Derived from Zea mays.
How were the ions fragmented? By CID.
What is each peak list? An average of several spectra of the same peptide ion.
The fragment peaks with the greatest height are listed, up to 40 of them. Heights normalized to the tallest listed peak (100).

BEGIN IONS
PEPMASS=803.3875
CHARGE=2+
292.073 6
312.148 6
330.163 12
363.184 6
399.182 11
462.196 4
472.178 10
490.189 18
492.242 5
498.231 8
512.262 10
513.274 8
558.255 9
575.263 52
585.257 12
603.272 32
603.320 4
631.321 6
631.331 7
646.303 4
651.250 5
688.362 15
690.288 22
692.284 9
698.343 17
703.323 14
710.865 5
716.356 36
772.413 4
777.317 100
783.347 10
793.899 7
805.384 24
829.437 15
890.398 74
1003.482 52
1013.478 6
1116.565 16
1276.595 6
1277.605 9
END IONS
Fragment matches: y3 +TDK (363.184); y5 +PD (575.263); y6 +D (690.288); y7 +S (777.317); y8 +I (890.398); y9 +L (1003.482); y10 +L (1116.565); y11 +C[+57.0215] (1276.595); y12 2+ +E (703.323); b3 +SLE (330.163); b4 +C[+57.0215] (490.189); b5 +L (603.272); b6 +L (716.356); b7 +I (829.437); b3-H2O (312.148); b4-H2O (472.178); b5-H2O (585.257); b6-H2O (698.343); b9-H2O (1013.478); a4 (462.196); a6 (688.362); y11 iso1 (1277.605)
Possible peptides:
* SLEC[+57.0215]LLISDPDTDK	99%
Modified residues: carbamidomethylation on C4
Theoretical neutral mass: 1604.7604 Da
Order taken from the database: S1-L2, P10-D11, T12-K14